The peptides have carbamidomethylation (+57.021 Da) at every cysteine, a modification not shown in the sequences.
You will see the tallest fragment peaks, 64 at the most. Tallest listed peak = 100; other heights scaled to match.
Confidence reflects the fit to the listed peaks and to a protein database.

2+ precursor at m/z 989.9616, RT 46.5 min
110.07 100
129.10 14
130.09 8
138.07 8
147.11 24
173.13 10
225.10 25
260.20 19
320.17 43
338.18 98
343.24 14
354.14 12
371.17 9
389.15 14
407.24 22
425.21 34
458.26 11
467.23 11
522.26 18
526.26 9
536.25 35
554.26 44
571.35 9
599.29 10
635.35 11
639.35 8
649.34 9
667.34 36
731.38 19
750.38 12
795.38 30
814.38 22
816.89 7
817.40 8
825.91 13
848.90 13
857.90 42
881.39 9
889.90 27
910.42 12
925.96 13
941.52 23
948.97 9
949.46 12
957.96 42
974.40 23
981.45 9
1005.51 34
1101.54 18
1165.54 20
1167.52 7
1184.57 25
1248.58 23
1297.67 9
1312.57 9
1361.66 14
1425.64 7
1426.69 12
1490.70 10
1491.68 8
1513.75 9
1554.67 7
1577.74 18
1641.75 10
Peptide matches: {"SLHSELM[+15.9949]CPICLDM[+15.9949]LK": "near certain"}
Calculated monoisotopic mass: 1977.9032 Da | Precursor mass error: +2.7 ppm | Explained intensity: 86% | Precursor neutral mass: 1977.909 Da | Order not fixed by the main ion series: S1-L2, P9-I10
Ion assignments: 110.07 = Imm-H, 129.10 = y1-H2O+, 130.09 = y1-NH3+, 147.11 = y1+, 173.13 = a2+, 225.10 = int HS, 260.20 = y2+, 320.17 = b3-H2O+, 338.18 = b3+, 343.24 = y3-CH4SO+, 354.14 = int HSE, 371.17 = int CPI, 389.15 = int CLD, 407.24 = y3+, 425.21 = b4+, 458.26 = y4-CH4SO+, 467.23 = int LHSE, 522.26 = y4+, 526.26 = a5+, 536.25 = b5-H2O+, 554.26 = b5+, 571.35 = y5-CH4SO+, 599.29 = int PICLD, 635.35 = y5+, 639.35 = a6+, 649.34 = b6-H2O+, 667.34 = b6+, 731.38 = y6-CH4SO+, 750.38 = b7-CH4SO+, 795.38 = y6+, 814.38 = b7+, 857.90 = y14-CH4SO++, 881.39 = y14-NH3++, 889.90 = y14++, 941.52 = y8-CH4SO+, 957.96 = precursor-CH4SO++, 974.40 = b8+, 981.45 = precursor-NH3++, 1005.51 = y8+, 1101.54 = y9-CH4SO+, 1165.54 = y9+, 1248.58 = y10-CH4SO+, 1312.57 = y10+, 1361.66 = y11-CH4SO+, 1490.70 = y12-CH4SO+, 1577.74 = y13-CH4SO+, 1641.75 = y13+

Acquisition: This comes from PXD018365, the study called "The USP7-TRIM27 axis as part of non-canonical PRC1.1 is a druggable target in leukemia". The sample under study is from Homo sapiens. Sample conditions: strain: K562; genotype: expressing GFP-RING1B; treatment: vehicle (DMSO); extract: GFP-Trap pull-down. Cleavage enzyme: trypsin. The mass spectrometer used was Q Exactive, with HCD as the fragmentation method.